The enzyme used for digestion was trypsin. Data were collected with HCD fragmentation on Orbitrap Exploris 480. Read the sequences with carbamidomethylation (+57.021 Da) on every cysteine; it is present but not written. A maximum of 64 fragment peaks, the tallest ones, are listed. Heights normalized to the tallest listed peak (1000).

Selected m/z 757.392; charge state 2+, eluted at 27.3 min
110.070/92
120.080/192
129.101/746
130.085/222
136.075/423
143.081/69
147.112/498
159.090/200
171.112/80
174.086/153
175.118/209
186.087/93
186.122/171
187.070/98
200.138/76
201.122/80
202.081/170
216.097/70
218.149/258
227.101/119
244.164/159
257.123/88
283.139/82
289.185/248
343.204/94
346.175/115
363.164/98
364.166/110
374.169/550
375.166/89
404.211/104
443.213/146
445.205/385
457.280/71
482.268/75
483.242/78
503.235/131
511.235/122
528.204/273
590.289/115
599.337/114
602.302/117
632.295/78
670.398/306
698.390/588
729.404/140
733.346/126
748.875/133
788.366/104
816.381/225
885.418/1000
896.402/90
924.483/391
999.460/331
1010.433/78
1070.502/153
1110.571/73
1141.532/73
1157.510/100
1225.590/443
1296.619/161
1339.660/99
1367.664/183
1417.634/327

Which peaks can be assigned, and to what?
- y1, 147.11
- y2, 218.15
- y3, 289.19
- y4, 404.21
- y5, 590.29
- y7, 816.38
- b7, 698.39
- b9, 924.48
- b10, 1110.57
- b11, 1225.59
- b12, 1296.62
- b13, 1367.66
- y1-H2O, 129.10
- y1-NH3, 130.09
- y2-H2O, 200.14
- y2-NH3, 201.12
- y13-H2O, 1339.66
- a7, 670.40
- p-NH3++, 748.88
- int. PEWD, 528.20
- W immonium, 159.09

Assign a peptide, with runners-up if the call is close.
RGTAVNVPEWDAAK [99%]

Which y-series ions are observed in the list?
y1, y2, y3, y4, y5 and y7.

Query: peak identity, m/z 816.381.
The ion y7 accounts for m/z 816.381: the last 7 residues (PEWDAAK), charge 1+.

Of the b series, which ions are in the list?
b7, b9, b10, b11, b12 and b13.